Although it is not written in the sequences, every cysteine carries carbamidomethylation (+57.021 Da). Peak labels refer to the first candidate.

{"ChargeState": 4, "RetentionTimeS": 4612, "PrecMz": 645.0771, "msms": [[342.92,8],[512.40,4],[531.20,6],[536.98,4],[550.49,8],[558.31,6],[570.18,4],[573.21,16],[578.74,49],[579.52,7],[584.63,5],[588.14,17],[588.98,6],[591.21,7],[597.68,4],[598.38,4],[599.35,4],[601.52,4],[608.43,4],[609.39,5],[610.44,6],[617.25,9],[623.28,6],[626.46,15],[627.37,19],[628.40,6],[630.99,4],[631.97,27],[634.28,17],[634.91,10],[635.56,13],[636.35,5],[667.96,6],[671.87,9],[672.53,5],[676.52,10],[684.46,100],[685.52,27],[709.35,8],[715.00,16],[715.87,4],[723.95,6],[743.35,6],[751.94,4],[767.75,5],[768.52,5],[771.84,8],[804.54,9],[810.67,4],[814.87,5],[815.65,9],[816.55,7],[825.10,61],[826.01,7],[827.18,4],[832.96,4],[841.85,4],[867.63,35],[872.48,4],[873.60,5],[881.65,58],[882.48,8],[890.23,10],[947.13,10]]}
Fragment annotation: -
Leading candidate: unidentified
Measured neutral mass: 2576.279 Da

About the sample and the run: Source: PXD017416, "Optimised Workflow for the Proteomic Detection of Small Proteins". This sample is of Bacillus subtilis subsp. subtilis str. 168 origin. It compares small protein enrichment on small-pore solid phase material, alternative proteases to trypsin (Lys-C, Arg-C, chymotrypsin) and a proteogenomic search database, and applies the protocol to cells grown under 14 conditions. Experimental condition: strain: 168 trp+; material: cells (intracellular proteins); extract: Arg-C digest; method: LTQ Orbitrap Elite, CID. The peptides come from proteins digested with trypsin. Ion dissociation was performed by CID. MS2 resolution: low (0.5 m/z tolerance).